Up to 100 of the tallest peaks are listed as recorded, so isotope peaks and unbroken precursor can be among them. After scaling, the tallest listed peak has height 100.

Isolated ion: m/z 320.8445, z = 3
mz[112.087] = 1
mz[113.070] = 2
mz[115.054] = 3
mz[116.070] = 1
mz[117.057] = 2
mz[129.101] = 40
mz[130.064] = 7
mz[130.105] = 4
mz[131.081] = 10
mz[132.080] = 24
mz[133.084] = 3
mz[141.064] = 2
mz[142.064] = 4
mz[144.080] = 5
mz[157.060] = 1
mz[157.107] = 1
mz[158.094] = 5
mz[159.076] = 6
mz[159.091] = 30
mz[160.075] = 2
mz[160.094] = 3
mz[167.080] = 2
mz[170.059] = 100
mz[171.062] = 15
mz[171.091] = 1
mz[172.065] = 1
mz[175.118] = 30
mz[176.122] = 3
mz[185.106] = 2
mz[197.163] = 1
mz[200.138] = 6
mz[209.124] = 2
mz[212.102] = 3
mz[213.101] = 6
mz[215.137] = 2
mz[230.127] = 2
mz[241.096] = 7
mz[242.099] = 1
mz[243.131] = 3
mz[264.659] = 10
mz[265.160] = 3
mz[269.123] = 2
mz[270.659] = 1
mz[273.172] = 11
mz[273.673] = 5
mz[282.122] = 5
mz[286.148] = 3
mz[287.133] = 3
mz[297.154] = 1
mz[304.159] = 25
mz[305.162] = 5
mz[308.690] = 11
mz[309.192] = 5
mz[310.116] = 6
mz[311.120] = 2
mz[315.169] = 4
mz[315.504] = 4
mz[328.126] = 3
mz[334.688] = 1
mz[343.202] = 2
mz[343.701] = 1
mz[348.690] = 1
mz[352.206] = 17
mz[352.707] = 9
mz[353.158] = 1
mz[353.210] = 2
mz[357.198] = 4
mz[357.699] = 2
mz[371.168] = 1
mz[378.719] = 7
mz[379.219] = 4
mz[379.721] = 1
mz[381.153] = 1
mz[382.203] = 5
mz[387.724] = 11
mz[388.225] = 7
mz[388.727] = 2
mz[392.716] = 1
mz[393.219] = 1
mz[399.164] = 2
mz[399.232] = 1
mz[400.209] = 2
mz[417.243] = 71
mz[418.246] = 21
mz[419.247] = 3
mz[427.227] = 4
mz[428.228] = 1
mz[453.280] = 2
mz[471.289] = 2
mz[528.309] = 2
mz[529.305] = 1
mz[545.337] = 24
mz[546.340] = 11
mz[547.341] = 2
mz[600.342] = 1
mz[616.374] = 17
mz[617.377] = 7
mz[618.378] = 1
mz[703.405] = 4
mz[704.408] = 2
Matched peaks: 175.118 y1; 304.159 y2; 417.243 y3; 209.124 y3++; 545.337 y4; 273.172 y4++; 616.374 y5; 308.690 y5++; 703.405 y6; 352.206 y6++; 387.724 y7++; 157.107 y1-H2O; 286.148 y2-H2O; 287.133 y2-NH3; 399.232 y3-H2O; 528.309 y4-NH3; 264.659 y4-NH3++; 343.202 y6-H2O++; 378.719 y7-H2O++; 230.127 a2; 315.169 prec-NH3+++; 131.081 int. AS-CO; 141.064 int. AS-H2O; 159.076 int. AS; 200.138 int. AK; 215.137 int. LE-CO; 243.131 int. LE; 112.087 imm R-NH3; 159.091 imm W; 160.094 imm W 13C; 176.122 y1 13C; 265.160 y4-NH3++ 13C; 273.673 y4++ 13C; 305.162 y2 13C; 309.192 y5++ 13C; 315.504 prec-NH3+++ 13C; 343.701 y6-H2O++ 13C; 352.707 y6++ 13C; 353.210 y6++ 13C2; 379.219 y7-H2O++ 13C; 379.721 y7-H2O++ 13C2; 388.225 y7++ 13C; 388.727 y7++ 13C2; 418.246 y3 13C; 419.247 y3 13C2; 546.340 y4 13C; 547.341 y4 13C2; 617.377 y5 13C; 618.378 y5 13C2; 704.408 y6 13C
Peptide candidates:
* WASAKLER - 99%
Elemental formula: C43H69N13O12 | Theoretical neutral mass: 959.5189 Da | Matched intensity: 59% | Cleavages seen: 7 of 7 | Source protein: Retrotransposon-derived protein PEG10 (PEG10, Q86TG7) | Residues whose order the peaks leave open: none

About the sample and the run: organism=Homo sapiens. The peptides result from digestion with trypsin. Fragmentation = HCD.